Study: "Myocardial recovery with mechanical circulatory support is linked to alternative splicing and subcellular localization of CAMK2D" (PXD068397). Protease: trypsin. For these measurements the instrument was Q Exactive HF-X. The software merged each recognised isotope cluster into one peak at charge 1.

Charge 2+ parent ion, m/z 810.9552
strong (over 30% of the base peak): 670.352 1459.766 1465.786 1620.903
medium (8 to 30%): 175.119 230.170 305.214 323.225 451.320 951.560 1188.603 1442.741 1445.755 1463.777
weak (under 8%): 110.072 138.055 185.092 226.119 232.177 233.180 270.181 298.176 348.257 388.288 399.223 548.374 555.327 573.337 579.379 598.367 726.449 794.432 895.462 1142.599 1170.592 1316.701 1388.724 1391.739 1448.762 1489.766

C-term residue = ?
Lysine, symbol K.

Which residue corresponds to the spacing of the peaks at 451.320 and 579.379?
The difference is 128.059, which corresponds to glutamine (Q), residue mass 128.059.

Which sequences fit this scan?
[+42.0106]-AALTRDPQFQK[+304.2071]
Confidence: secure, 99%
Runners-up: none

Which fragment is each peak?
- 451.32: y1+
- 579.38: y2+
- 726.45: y3+
- 951.56: y5+
- 185.09: b2+
- 298.18: b3+
- 399.22: b4+
- 555.33: b5+
- 670.35: b6+
- 895.46: b8+
- 1170.59: b10+
- 270.18: a3+
- 1142.60: a10+
- 1620.90: precursor+
- 305.21: tag ion

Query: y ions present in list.
y1, y2, y3 and y5.